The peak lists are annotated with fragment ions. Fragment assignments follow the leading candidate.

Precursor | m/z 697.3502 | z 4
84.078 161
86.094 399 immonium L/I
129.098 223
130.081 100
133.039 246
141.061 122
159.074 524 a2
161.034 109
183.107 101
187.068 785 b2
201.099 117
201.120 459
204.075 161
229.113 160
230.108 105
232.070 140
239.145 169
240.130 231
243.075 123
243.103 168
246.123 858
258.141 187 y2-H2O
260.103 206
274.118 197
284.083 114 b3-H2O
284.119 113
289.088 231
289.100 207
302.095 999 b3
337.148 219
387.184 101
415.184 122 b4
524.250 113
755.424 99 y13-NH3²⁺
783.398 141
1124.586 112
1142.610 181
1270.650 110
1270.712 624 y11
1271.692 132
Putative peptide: DADIVC(cam)IC(cam)AGANQKPGETRLELVEK
Chance of being right: 0.60
Measured neutral mass: 2785.372 Da

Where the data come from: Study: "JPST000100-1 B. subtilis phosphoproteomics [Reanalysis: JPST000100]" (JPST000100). The sample analysed here came from Bacillus subtilis. Experimental condition: extract: phosphopeptide enrichment. Protease: trypsin. Tandem mass spectra were obtained on TripleTOF 5600.